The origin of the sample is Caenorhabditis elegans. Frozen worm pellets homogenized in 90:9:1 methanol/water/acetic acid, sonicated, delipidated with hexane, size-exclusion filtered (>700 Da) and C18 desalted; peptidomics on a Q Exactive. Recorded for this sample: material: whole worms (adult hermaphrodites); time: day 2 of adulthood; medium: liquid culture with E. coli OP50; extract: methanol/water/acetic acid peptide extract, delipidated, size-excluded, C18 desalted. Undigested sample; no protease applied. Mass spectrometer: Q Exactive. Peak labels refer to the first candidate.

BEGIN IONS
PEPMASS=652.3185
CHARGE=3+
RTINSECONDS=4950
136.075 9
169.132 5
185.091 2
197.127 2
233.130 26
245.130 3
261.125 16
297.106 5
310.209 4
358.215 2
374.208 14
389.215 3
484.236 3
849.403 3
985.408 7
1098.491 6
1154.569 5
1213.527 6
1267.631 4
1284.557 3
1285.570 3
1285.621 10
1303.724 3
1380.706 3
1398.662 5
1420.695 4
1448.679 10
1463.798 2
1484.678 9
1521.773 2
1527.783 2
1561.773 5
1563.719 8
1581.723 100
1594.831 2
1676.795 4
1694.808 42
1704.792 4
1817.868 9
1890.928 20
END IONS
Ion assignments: 1581.723 y13 | 1694.808 y14 | 233.130 a2 | 261.125 b2 | 374.208 b3 | 1484.678 y12 | 136.075 imm(Y) | 1563.719 y13-H2O | 985.408 y7 | 1098.491 y8 | 1213.527 y9 | 297.106 y2 | 310.209 b3-CH4SO | 1676.795 y14-H2O | 484.236 int(PSLAD) | 1285.570 y10 M+1 | 1284.557 y10 | 1463.798 b13-CH4SO | 1594.831 b14-CH4SO | 1527.783 b13 | 197.127 b2-CH4SO | 185.091 int(PS)
First choice: M[+15.9949]ILPSLADLHRYTMYD
Match probability: 0.99
Other contenders: -
Formula: C87H135N21O26S2
Bond coverage: 9 of 15
Protein: Neuropeptide-like protein 7 (nlp-7, Q19569)
Species: Caenorhabditis elegans
Observed mass: 1953.934 Da